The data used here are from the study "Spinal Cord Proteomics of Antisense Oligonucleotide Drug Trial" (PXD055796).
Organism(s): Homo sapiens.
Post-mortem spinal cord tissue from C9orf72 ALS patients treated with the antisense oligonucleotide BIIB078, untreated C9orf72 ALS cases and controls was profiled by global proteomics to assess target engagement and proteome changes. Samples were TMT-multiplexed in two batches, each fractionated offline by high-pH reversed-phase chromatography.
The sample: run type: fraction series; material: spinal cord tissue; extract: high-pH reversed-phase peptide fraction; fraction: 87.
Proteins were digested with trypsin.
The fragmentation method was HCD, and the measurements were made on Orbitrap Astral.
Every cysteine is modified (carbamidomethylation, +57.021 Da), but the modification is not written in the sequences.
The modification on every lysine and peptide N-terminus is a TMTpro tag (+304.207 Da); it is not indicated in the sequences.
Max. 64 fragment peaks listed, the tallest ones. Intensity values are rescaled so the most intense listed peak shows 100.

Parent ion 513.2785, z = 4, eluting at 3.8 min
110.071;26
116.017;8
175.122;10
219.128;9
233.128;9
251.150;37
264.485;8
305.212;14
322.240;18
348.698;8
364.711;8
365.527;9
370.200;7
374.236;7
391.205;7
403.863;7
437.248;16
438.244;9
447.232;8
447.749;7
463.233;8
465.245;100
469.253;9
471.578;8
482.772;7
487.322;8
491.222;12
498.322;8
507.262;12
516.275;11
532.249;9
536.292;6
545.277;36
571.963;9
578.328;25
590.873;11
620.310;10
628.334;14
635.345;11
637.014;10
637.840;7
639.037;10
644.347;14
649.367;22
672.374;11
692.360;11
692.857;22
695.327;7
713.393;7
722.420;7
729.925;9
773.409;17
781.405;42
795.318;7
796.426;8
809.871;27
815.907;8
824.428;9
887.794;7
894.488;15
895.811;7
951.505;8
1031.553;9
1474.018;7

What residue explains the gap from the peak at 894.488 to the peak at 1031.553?
Here the gap is 137.065, a match for histidine (H) with its residue mass of 137.059.

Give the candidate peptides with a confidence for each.
#1 CLAQELHLHVQQNR (confidence 99%)

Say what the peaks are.
imm(H) at 110.071 | y(1) at 175.122 | int. LH at 251.150 | cleaved tag at 305.212 | y(6)^2+ at 391.205 | a(1) at 437.248 | y(7)^2+ at 447.749 | b(1) at 465.245 | y(8)^2+ at 516.275 | y(4) at 545.277 | b(2) at 578.328 | y(10)-H2O^2+ at 628.334 | b(8)^2+ at 635.345 | y(5) at 644.347 | b(3) at 649.367 | y(11)-H2O^2+ at 692.360 | y(11)-NH3^2+ at 692.857 | y(6) at 781.405 | y(7) at 894.488 | y(8) at 1031.553